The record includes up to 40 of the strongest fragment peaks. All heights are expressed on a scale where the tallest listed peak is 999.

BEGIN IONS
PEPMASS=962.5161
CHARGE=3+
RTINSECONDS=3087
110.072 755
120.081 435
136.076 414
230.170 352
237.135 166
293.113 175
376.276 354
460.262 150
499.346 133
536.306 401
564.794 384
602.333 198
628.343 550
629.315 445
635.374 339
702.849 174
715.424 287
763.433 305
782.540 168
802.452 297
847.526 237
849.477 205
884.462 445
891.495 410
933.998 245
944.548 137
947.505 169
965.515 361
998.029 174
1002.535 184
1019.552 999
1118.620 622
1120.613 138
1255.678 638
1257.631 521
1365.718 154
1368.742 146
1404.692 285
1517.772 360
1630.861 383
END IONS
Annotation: 376.276 y1 +K(tmt), 536.306 y2 +C(cam), 635.374 y3 +V, 763.433 y4 +Q, 891.495 y5 +Q, 1019.552 y6 +Q, 1118.620 y7 +V, 1255.678 y8 +H, 628.343 y8^2, 460.262 b2 +(tmt)-TE, 602.333 b4 +AA, 715.424 b5 +L, 802.452 b6 +S, 965.515 b7 +Y, 1257.631 b9 +YE, 1404.692 b10 +F, 1517.772 b11 +L, 1630.861 b12 +I, 884.462 b13^2 +H, 933.998 b14^2 +V, 998.029 b15^2 +Q, 1002.535 y6-NH3, 947.505 b7-H2O, 237.135 internal HV, 293.113 internal YE, 110.072 Imm-H, 120.081 Imm-F, 136.076 Imm-Y, 230.170 intact tag
Best hit: (tmt)-TEAALSYYEFLIHVQQQVC(cam)K(tmt)
Confidence: 99%
Modifications: a TMT 6/10/11-plex tag on the N-terminus, carbamidomethylation on C19 and a TMT 6/10/11-plex tag on K20 | Calculated mass: 2884.5199 Da | Share of listed intensity explained: 83% | Bonds covered: 16 of 19 | Source protein: SEC24 homolog B, COPII coat complex component (Sec24b, A0ABK0LR69) | Position in protein: 1265-1284 | Organism: Rattus norvegicus | Neutral mass: 2884.526 Da

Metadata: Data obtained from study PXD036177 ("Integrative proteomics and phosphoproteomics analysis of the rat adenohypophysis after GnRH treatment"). The biological source of the sample is Rattus norvegicus. Recorded for this sample: material: adenohypophysis; multiplexed conditions: negative control and GnRH (gonadorelin) treated. The protease used was trypsin. Tandem mass spectra were obtained on Q Exactive HF by means of HCD fragmentation.